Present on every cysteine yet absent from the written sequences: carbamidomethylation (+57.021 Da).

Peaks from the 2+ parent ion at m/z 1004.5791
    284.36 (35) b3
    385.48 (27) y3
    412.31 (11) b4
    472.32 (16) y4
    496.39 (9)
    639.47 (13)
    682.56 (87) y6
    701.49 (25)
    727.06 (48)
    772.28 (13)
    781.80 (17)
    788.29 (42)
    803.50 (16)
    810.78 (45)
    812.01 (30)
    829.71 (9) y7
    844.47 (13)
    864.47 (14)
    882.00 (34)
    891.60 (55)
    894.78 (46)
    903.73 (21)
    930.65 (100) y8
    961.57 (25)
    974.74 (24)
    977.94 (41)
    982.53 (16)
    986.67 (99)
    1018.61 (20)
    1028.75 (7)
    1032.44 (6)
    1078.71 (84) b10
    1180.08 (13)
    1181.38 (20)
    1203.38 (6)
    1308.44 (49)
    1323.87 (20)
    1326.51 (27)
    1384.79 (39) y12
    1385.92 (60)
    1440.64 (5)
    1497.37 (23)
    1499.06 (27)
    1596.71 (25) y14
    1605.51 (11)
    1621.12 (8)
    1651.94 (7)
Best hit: GILQVLPDEITFPLSPLR
Estimated probability: 99%
PTMs: none
Elemental formula: C94H154N22O26
Calculated mass: 2007.1405 Da
Explained intensity: 31%
Backbone bonds with an ion: 8 of 17
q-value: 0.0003
From protein: Isoform 5 of Synaptotagmin-like protein 2 (SYTL2, Q9HCH5-7)
Location: 91-108
Organism: Homo sapiens
Precursor neutral mass: 2007.144 Da

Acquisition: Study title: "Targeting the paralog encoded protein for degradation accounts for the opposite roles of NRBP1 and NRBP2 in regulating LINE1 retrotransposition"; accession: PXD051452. The sample was prepared from Homo sapiens. Sample conditions: strain: MCF-7; material: cells; extract: immunoprecipitate, in-gel trypsin digest. Digestion of the proteins employed trypsin. Expect fragment mass errors of up to 0.5 m/z.